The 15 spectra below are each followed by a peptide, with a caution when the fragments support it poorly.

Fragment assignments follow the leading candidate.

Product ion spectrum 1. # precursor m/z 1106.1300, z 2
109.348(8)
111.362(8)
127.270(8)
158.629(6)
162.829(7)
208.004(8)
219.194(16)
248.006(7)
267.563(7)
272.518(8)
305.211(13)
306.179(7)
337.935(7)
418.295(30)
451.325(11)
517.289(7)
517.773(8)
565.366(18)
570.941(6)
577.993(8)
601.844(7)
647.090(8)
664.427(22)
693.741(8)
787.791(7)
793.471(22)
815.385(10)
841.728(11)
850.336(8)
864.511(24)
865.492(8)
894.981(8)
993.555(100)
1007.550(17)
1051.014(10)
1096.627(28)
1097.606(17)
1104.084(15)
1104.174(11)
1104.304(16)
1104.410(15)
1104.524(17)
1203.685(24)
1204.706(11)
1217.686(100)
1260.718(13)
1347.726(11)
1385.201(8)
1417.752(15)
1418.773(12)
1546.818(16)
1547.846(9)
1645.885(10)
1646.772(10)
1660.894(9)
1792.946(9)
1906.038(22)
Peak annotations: 451.325: y1, 1007.550: y6, 1217.686: y8, 1417.752: y10, 1546.818: y11, 1645.885: y12, 1792.946: y13, 418.295: b1, 565.366: b2, 664.427: b3, 793.471: b4, 864.511: b5, 993.555: b6, 1203.685: b8, 1260.718: b9, 1096.627: parent-H2O++, 305.211: whole tag
Proposed sequence: [iTRAQ8plex]-LFVEAEPLGPELC[Carbamidomethyl]K[iTRAQ8plex] isolated at M+1
How sure: 0.99
Competing matches: none

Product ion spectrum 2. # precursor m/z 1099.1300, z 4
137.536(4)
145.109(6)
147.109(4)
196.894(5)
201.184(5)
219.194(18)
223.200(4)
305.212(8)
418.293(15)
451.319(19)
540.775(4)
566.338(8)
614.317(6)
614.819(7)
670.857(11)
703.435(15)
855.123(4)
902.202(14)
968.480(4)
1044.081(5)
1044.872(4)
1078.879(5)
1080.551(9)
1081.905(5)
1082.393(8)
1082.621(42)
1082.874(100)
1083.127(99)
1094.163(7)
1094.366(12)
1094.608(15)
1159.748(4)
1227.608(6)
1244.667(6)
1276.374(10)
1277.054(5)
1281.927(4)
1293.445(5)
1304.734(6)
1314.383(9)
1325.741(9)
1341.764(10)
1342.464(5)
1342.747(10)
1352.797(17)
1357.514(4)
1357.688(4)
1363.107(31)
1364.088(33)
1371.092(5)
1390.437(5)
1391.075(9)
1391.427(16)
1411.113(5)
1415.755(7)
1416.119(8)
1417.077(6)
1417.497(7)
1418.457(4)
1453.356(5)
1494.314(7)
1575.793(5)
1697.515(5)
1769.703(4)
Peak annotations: 451.319: y1, 566.338: y2, 703.435: y6++, 1352.797: y15++, 902.202: y15+++, 418.293: b1, 1080.551: b7, 1227.608: b8, 1314.383: b26+++, 1082.621: parent-CH4SO++++, 1094.366: parent-NH3++++, 305.212: whole tag, 1082.874: parent-CH4SO++++ isotope, 1083.127: parent-CH4SO++++ 2nd isotope, 1094.608: parent-NH3++++ isotope
Proposed sequence: [iTRAQ8plex]-IGSM[Oxidation]EEIFLFSLPVK[iTRAQ8plex]EAEIIDFFLK[iTRAQ8plex]DK[iTRAQ8plex] isolated at M+2
How sure: 0.90
Competing matches: none

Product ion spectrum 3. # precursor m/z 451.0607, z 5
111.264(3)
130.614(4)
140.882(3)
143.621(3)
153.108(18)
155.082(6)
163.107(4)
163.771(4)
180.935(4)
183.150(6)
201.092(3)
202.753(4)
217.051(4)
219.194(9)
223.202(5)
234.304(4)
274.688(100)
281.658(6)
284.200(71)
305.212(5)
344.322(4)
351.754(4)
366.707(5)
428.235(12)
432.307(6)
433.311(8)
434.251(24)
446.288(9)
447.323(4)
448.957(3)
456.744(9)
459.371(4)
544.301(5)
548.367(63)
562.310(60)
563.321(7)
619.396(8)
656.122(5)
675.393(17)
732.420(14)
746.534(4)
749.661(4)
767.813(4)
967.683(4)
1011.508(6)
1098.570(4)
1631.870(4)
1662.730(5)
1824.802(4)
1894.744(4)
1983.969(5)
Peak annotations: 548.367: y2, 274.688: y2++, 619.396: y3, 434.251: b1, 562.310: b3, 675.393: b4, 732.420: b5, 544.301: b3-H2O, 155.082: int GP, 305.212: whole tag
Proposed sequence: [iTRAQ8plex]-EAGIGPLAELETFAPK[iTRAQ8plex]
How sure: 0.90
Competing matches: none

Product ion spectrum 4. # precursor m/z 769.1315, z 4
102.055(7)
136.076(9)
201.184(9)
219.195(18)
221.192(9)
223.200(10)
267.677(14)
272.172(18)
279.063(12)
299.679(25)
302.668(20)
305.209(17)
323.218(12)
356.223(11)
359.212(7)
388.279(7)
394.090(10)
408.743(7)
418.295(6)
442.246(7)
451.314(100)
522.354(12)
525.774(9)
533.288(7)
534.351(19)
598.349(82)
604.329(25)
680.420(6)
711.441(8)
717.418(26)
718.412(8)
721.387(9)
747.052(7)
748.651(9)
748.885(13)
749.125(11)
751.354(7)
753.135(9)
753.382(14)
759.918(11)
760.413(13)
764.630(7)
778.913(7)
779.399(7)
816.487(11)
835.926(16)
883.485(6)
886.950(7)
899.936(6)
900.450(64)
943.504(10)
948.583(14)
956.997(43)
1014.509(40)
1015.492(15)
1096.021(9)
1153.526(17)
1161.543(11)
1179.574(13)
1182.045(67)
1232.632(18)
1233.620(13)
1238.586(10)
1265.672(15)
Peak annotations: 451.314: y1, 598.349: y2, 299.679: y2++, 711.441: y3, 356.223: y3++, 883.485: y5, 442.246: y5++, 1161.543: y7, 533.288: b2, 604.329: b3, 717.418: b4, 816.487: b5, 721.387: b11++, 778.913: b12++, 835.926: b13++, 900.450: b14++, 956.997: b15++, 1014.509: b16++, 1096.021: b17++, 1153.526: b18++, 1182.045: b19++, 1238.586: b20++, 534.351: y2-CH4SO, 753.135: parent-CH4SO++++, 764.630: parent-H2O++++, 279.063: int DM[Dioxidation], 394.090: int DM[Dioxidation]D, 102.055: immonium E, 753.382: parent-CH4SO++++ isotope
Proposed sequence: [iTRAQ8plex]-NNAIVGNIGHFDNEIDM[Dioxidation]DGLM[Oxidation]K[iTRAQ8plex]
How sure: 0.90
Competing matches: none

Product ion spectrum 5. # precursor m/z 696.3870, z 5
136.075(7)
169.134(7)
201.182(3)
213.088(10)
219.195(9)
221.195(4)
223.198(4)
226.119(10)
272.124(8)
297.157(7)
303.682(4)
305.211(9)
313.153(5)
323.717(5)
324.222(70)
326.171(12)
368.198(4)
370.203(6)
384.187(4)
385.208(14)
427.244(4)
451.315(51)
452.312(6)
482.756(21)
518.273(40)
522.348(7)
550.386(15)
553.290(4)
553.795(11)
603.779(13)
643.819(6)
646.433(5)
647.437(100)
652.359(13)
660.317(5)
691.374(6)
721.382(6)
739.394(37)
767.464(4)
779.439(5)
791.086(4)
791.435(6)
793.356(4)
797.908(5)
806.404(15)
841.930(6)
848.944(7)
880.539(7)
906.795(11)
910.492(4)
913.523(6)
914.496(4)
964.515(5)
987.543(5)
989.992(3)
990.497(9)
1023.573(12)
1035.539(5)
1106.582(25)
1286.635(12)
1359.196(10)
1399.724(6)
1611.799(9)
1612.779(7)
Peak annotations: 451.315: y1, 550.386: y2, 647.437: y3, 324.222: y3++, 1023.573: y15++, 913.523: y22+++, 553.290: b2, 652.359: b3, 739.394: b4, 964.515: b6, 1035.539: b7, 1106.582: b8, 1359.196: b22++, 721.382: b4-H2O, 213.088: int PD, 226.119: int PQ, 297.157: int PQA, 326.171: int PDL, 384.187: int SPQA, 385.208: int TVSP, 305.211: whole tag
Proposed sequence: [iTRAQ8plex]-M[Oxidation]TVSPQAAPDLPETIRIEFDQGLPVK[iTRAQ8plex] isolated at M+1
How sure: 0.90
Competing matches: none

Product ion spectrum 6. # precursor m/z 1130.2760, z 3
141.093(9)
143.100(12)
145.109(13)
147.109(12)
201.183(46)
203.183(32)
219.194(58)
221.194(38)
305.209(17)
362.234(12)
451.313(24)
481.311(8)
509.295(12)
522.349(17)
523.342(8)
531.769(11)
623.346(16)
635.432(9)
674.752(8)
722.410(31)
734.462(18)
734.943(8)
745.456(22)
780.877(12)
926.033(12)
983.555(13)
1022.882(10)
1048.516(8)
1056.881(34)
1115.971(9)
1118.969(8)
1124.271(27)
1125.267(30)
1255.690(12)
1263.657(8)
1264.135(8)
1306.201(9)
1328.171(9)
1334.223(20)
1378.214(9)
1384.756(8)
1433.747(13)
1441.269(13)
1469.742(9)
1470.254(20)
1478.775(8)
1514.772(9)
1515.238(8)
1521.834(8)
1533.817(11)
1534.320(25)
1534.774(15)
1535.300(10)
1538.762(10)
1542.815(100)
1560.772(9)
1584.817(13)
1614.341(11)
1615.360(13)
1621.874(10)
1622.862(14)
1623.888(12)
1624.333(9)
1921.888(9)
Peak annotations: 451.313: y1, 522.349: y2, 635.432: y3, 734.462: y8++, 983.555: y12++, 1334.223: y19++, 362.234: b1, 509.295: b2, 623.346: b3, 722.410: b4, 1560.772: b12, 1921.888: b15, 1263.657: b18++, 1328.171: b19++, 1469.742: b22++, 481.311: a2, 1124.271: parent-H2O+++, 305.209: whole tag, 1470.254: b22++ isotope
Proposed sequence: [iTRAQ8plex]-GFNVGTSLVEDDFVDTAK[iTRAQ8plex]EVLAK[iTRAQ8plex] and a sodium ion in place of a proton (+21.982 Da), position not fixed by the fragments
How sure: 0.90
Competing matches: none

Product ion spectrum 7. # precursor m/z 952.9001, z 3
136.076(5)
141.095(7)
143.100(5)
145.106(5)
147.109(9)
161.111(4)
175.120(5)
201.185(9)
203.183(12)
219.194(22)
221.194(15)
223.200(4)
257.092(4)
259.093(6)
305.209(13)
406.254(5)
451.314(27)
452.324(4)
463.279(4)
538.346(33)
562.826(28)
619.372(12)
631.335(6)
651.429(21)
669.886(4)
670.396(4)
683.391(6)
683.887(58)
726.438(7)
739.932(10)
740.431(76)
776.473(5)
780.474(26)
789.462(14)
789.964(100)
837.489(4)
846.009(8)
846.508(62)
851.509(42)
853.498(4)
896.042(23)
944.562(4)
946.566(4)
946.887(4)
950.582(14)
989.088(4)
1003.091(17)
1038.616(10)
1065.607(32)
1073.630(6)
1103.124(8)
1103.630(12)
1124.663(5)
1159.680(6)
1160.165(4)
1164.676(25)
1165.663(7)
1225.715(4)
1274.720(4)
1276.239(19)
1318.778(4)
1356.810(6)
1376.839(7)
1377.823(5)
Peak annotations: 451.314: y1, 538.346: y2, 651.429: y3, 780.474: y4, 851.509: y5, 950.582: y6, 1065.607: y7, 1164.676: y8, 1376.839: y10, 1225.715: y17++, 406.254: b1, 463.279: b2, 1124.663: b5, 562.826: b5++, 619.372: b6++, 683.887: b7++, 740.431: b8++, 789.964: b9++, 846.508: b10++, 896.042: b11++, 1003.091: b13++, 1038.616: b14++, 1103.124: b15++, 1159.680: b16++, 944.562: b12-H2O++, 946.566: parent-H2O+++, 946.887: parent-NH3+++, 305.209: whole tag, 1103.630: b15++ isotope
Proposed sequence: [iTRAQ8plex]-TGNK[iTRAQ8plex]DIEIVLVDVAELSK[iTRAQ8plex] isolated at M+1
How sure: 0.99
Competing matches: none

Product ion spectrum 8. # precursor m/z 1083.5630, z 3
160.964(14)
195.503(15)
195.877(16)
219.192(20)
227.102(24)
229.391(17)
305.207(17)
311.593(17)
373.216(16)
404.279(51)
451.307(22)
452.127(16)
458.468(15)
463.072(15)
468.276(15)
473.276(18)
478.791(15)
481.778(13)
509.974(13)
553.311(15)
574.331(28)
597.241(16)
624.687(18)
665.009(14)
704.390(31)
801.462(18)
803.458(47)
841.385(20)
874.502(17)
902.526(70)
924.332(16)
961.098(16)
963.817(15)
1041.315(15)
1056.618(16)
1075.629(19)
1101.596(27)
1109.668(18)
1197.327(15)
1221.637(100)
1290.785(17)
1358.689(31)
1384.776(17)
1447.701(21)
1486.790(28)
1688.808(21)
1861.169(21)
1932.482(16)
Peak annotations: 473.276: y4, 574.331: y5, 801.462: y7, 1358.689: y12, 1486.790: y14, 704.390: b4, 803.458: b5, 902.526: b6, 1221.637: b9
Proposed sequence: [iTRAQ8plex]-AAEQVVFGDPEITTGASNDLQQVTNIAR
How sure: 0.90
Competing matches: none

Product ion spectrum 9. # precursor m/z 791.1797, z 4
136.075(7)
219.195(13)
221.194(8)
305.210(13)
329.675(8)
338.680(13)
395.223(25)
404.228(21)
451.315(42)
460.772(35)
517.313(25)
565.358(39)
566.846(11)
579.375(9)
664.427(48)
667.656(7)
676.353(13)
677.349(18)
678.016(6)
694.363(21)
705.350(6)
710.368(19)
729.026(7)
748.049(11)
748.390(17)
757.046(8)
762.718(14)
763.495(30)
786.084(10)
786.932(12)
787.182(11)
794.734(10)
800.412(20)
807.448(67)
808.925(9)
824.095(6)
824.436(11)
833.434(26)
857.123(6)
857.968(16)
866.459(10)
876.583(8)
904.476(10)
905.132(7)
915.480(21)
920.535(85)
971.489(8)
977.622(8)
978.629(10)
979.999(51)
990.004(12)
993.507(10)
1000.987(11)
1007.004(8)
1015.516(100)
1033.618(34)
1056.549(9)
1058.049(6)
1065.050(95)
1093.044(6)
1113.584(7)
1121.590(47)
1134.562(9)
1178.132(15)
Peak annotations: 451.315: y1, 565.358: y2, 664.427: y3, 763.495: y4, 876.583: y5, 977.622: y6, 857.968: y13++, 915.480: y14++, 979.999: y15++, 1015.516: y16++, 1065.050: y17++, 1121.590: y18++, 1178.132: y19++, 694.363: b4, 807.448: b5, 920.535: b6, 1033.618: b7, 971.489: y15-NH3++, 1007.004: y16-NH3++, 1056.549: y17-NH3++, 676.353: b4-H2O, 677.349: b4-NH3, 786.932: parent-NH3++++, 305.210: whole tag, 787.182: parent-NH3++++ isotope
Proposed sequence: [iTRAQ8plex]-SQSSLLIVAEDVESEALATLVVNK[iTRAQ8plex] with a calcium ion in place of two protons (+37.947 Da); the site is not settled
How sure: 0.90
Competing matches: none

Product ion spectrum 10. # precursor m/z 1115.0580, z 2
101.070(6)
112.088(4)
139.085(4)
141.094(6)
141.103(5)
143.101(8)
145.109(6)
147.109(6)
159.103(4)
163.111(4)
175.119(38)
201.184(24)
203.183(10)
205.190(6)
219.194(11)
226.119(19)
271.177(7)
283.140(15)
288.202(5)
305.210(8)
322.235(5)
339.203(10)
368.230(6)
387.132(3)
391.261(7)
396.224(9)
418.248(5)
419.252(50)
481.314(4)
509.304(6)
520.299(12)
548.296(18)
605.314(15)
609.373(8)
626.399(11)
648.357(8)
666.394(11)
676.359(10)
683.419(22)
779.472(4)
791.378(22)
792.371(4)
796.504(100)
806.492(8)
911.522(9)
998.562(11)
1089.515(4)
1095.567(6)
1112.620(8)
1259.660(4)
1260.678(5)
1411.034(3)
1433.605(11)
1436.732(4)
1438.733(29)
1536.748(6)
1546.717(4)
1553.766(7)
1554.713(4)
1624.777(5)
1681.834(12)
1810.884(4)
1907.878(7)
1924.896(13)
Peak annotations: -
Proposed sequence: no peptide assigned

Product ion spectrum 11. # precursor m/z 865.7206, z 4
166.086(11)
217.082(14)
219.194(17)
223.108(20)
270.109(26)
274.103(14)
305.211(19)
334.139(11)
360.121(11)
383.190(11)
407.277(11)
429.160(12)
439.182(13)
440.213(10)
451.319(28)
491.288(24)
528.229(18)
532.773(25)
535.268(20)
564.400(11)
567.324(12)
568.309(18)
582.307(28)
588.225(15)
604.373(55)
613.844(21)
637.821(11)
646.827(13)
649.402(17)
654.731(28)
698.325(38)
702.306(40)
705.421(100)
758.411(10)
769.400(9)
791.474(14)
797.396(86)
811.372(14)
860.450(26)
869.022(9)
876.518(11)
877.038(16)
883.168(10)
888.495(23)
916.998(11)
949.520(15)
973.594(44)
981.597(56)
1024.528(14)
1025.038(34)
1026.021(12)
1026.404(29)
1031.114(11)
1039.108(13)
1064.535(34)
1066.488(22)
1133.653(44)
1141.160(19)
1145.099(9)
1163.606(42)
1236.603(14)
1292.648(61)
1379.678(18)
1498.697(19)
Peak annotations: 451.319: y1, 564.400: y2, 1133.653: y8, 567.324: y8++, 981.597: y13++, 654.731: y13+++, 1039.108: y14++, 1141.160: y16++, 888.495: y20+++, 535.268: b2, 698.325: b3, 797.396: b4, 1066.488: b7, 1236.603: b9, 1498.697: b11, 769.400: a4, 270.109: int PGD, 274.103: int SDA, 383.190: int PGDI, 440.213: int PGDIG, 305.211: whole tag
Proposed sequence: [iTRAQ8plex]-DDYVPGDIGFDP[Oxidation]LGLK[iTRAQ8plex]PSDAQALK[iTRAQ8plex]
How sure: 0.30
Competing matches: none of these - 0.70

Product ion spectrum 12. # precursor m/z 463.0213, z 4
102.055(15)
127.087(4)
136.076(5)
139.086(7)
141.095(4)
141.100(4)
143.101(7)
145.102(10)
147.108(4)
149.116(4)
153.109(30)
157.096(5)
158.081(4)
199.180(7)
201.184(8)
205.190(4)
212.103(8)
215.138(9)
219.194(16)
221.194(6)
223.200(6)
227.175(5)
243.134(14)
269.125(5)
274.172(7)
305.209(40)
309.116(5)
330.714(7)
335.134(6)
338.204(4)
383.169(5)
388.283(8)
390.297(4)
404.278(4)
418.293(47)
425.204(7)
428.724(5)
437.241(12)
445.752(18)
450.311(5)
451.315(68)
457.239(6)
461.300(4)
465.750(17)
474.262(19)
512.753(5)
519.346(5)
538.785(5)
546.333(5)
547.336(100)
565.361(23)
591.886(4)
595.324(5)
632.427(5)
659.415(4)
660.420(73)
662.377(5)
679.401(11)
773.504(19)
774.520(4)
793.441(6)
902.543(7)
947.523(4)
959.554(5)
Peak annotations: 451.315: y1, 565.361: y2, 679.401: y3, 793.441: y4, 445.752: y5++, 947.523: y6, 474.262: y6++, 538.785: y7++, 595.324: y8++, 418.293: b1, 547.336: b2, 660.420: b3, 773.504: b4, 902.543: b5, 662.377: y3-NH3, 437.241: y5-NH3++, 465.750: y6-NH3++, 390.297: a1, 519.346: a2, 632.427: a3, 199.180: int LL-CO, 212.103: int PN, 215.138: int EL-CO, 227.175: int LL, 243.134: int EL, 269.125: int GPN, 102.055: immonium E, 305.209: whole tag
Proposed sequence: [iTRAQ8plex]-IELLQ[Deamidated]GPNNNK[iTRAQ8plex]
How sure: 0.95
Competing matches: none

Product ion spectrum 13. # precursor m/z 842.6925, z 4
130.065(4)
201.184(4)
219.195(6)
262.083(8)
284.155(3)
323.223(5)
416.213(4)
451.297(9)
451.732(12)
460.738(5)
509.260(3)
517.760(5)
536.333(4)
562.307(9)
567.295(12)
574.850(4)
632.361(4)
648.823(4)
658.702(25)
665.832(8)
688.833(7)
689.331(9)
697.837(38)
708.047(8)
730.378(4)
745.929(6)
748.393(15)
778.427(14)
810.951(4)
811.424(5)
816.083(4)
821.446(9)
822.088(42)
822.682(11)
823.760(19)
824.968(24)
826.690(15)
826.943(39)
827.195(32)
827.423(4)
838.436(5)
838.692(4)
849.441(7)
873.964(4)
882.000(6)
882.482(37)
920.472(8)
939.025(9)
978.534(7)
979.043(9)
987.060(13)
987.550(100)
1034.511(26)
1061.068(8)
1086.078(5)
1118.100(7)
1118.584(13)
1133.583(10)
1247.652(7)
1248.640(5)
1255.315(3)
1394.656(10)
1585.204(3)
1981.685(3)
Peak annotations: 574.850: y8++, 632.361: y9++, 745.929: y11++, 824.968: y13++, 882.482: y14++, 939.025: y15++, 987.550: y16++, 658.702: y16+++, 1061.068: y17++, 1118.100: y18++, 562.307: b3, 748.393: b4, 849.441: b5, 920.472: b6, 1034.511: b7, 1133.583: b8, 1247.652: b9, 1394.656: b10, 873.964: y14-NH3++, 978.534: y16-H2O++, 979.043: y16-NH3++, 730.378: b4-H2O, 821.446: a5, 826.690: parent-CH4SO++++, 838.436: parent-NH3++++, 262.083: int NM[Oxidation], 826.943: parent-CH4SO++++ isotope, 827.195: parent-CH4SO++++ 2nd isotope, 838.692: parent-NH3++++ isotope
Proposed sequence: [iTRAQ8plex]-DAAWTANVNM[Oxidation]PIDGTNIN[Deamidated]GANVSIK[iTRAQ8plex]R
How sure: 0.85
Competing matches: [iTRAQ8plex]-DAAWTANVNM[Oxidation]PIDGTN[Deamidated]INGANVSIK[iTRAQ8plex]R - 0.05

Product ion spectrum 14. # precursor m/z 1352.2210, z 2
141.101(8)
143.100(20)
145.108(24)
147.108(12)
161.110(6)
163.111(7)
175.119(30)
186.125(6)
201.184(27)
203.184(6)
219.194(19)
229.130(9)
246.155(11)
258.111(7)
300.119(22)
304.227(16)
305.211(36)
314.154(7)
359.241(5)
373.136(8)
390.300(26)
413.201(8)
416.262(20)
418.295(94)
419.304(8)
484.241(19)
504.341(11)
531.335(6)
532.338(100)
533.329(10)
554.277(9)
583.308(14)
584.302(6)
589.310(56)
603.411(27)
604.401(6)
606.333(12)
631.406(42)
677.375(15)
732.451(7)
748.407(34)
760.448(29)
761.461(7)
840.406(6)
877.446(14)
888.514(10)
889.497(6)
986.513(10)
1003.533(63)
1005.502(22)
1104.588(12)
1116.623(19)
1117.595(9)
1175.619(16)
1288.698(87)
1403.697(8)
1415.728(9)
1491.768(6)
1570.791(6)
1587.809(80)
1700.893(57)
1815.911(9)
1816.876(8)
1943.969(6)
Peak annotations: 175.119: y1, 246.155: y2, 359.241: y3, 416.262: y4, 606.333: y5, 677.375: y6, 748.407: y7, 877.446: y8, 1005.502: y9, 1104.588: y10, 1175.619: y11, 1288.698: y12, 1587.809: y15, 1700.893: y16, 1815.911: y17, 1943.969: y18, 418.295: b1, 532.338: b2, 631.406: b3, 760.448: b4, 888.514: b5, 1003.533: b6, 1116.623: b7, 1415.728: b10, 229.130: y2-NH3, 589.310: y5-NH3, 1570.791: y15-NH3, 986.513: b6-NH3, 390.300: a1, 504.341: a2, 603.411: a3, 732.451: a4, 300.119: int PSD, 373.136: int EQD, 413.201: int DLPS, 484.241: int PSDLA, 583.308: int PSDLAV, 305.211: whole tag
Proposed sequence: [iTRAQ8plex]-INVEQDLPSDLAVQEAAW[Trp->Kynurenin]GLAR
How sure: 0.90
Competing matches: none

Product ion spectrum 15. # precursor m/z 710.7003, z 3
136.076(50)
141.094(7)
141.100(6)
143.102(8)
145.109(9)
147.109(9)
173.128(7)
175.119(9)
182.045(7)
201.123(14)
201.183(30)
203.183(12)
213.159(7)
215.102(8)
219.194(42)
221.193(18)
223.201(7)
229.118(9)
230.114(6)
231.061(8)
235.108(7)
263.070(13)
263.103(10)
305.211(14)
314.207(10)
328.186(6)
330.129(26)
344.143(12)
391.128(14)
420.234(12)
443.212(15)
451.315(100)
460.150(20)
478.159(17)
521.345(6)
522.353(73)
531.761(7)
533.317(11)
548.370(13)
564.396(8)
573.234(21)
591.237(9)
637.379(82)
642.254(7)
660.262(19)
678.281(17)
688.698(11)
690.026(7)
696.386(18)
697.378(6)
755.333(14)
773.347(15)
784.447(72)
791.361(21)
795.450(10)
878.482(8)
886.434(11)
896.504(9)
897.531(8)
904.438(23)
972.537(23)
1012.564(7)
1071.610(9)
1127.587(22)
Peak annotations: 451.315: y1, 522.353: y2, 637.379: y3, 784.447: y4, 897.531: y5, 1012.564: y6, 1127.587: y7, 263.070: b2, 391.128: b3, 478.159: b4, 591.237: b5, 678.281: b6, 791.361: b7, 904.438: b8, 460.150: b4-H2O, 573.234: b5-H2O, 660.262: b6-H2O, 773.347: b7-H2O, 886.434: b8-H2O, 173.128: int SI-CO, 201.123: int SI, 213.159: int LV, 215.102: int VD, 229.118: int DL, 231.061: int DD, 235.108: int FD-CO, 263.103: int FD, 314.207: int ISL, 328.186: int LVD, 330.129: int VDD, 344.143: int DDL, 443.212: int LVDD, 305.211: whole tag
Proposed sequence: DM[Oxidation]QSISLLVDDLFDAK[iTRAQ8plex]
How sure: 0.99
Competing matches: none

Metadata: This sample is of Phaeodactylum tricornutum origin. Proteolysis: trypsin. Acquisition instrument: LTQ Orbitrap Velos.